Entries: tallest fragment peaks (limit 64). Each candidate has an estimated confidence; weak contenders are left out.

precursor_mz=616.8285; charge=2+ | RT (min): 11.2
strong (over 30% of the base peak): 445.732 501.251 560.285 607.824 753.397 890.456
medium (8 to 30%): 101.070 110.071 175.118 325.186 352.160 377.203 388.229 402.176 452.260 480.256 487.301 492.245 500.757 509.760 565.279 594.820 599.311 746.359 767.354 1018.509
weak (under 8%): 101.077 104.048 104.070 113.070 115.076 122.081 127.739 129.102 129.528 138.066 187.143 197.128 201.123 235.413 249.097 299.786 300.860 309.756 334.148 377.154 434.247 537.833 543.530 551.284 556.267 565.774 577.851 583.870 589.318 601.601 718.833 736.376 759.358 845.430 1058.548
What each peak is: imm Q 101.070, imm H 110.071, y1 175.118, a2 187.143, b2-H2O 197.128, b3-H2O 325.186, y6 2+ 377.203, y3 388.229, y7 2+ 445.732, a4 452.260, b4 480.256, y4 487.301, y8-H2O 2+ 500.757, y8-NH3 2+ 501.251, y8 2+ 509.760, y9-H2O 2+ 551.284, y9 2+ 560.285, parent-H2O 2+ 607.824, y6-NH3 736.376, b6 746.359, y6 753.397, b7 845.430, y7 890.456, y8 1018.509
Top candidate: LTQHHEVNVR (0.99)
Mods: none
Monoisotopic mass: 1231.6422 Da
Cleavages seen: 7 of 9
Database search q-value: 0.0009
Order not fixed by the main ion series: H5-E6, N8-V9

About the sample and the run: organism=Homo sapiens. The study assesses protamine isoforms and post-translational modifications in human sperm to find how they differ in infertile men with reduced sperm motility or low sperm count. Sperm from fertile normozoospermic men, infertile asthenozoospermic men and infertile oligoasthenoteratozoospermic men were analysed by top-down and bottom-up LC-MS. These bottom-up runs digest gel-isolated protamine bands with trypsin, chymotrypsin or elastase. Sample conditions: material: sperm; extract: acid-extracted protamines, gel bands of protamine 1 and 2. Protease used: trypsin. Instrument of acquisition: Orbitrap Fusion Lumos.